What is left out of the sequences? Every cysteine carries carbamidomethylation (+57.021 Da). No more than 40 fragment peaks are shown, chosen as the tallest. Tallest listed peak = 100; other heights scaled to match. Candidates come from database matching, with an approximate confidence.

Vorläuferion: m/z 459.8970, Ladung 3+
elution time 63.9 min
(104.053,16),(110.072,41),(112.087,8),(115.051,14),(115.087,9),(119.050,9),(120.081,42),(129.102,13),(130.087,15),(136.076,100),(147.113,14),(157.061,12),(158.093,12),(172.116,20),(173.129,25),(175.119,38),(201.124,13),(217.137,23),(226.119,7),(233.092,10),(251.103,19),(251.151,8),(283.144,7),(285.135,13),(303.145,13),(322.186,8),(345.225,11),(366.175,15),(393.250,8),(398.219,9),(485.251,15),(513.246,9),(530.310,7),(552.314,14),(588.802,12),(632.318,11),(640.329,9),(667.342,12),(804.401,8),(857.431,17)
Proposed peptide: SNYRPQFYFR, confident, 99%
Mods: none | Calculated monoisotopic mass: 1376.6626 Da | Explained intensity: 39% | Bond coverage: 6 of 9 | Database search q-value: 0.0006 | Source protein: Elongation factor Tu (tuf, P64028) | Protein positions: 325-334 | Taxon: Staphylococcus aureus | Neutral mass: 1376.669 Da
Peak assignments: y(1) at 175.119, y(2) at 322.186, y(3) at 485.251, y(4) at 632.318, y(6) at 857.431, y(8)(2+) at 588.802, y(1)-17 at 158.093, Imm-R-17 at 112.087, Imm-F at 120.081, Imm-Y at 136.076

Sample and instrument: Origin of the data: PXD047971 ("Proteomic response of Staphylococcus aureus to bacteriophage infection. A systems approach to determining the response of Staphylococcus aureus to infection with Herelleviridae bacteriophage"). Species sampled: Staphylococcus aureus. Sample details: strain: SA191REV (sequence type 239); material: cells; medium: LB. Protease: trypsin. These spectra were measured on Q Exactive HF.